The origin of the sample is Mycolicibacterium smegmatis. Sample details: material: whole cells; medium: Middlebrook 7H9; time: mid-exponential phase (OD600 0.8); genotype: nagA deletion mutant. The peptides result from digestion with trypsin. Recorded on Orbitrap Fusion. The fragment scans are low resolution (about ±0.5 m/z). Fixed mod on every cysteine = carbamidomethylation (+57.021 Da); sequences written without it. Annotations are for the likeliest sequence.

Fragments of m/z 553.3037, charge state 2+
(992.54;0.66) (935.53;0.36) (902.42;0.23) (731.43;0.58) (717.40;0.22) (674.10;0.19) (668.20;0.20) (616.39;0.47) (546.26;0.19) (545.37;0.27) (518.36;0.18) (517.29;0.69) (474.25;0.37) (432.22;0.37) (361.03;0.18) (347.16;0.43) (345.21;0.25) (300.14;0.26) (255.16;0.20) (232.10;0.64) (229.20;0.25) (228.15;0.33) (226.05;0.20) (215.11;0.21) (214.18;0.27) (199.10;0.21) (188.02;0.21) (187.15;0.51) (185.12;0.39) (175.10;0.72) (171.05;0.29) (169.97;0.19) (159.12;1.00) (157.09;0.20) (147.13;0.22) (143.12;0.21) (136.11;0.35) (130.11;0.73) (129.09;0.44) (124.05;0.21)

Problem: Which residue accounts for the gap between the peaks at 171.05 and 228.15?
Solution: gap=57.10; residue=glycine (G); residue mass=57.02

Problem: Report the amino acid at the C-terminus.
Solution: Residue: arginine (R).

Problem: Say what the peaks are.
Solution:
  143.12 a2
  157.09 y1-H2O
  171.05 b2
  175.10 y1
  228.15 b3
  345.21 y3
  517.29 y5
  518.36 y5 13C
  616.39 y6
  731.43 y7
  935.53 y9
  992.54 y10

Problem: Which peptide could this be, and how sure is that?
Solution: {"LGGFDVTAVAR": "99%"}

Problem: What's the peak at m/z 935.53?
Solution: m/z 935.53 is assigned as y9, that is, the last 9 residues (GFDVTAVAR), charge 1+.

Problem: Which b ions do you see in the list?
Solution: b2 and b3.

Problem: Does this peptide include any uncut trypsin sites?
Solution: No missed cleavages.

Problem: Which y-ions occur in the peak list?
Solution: y1, y3, y5, y6, y7, y9 and y10.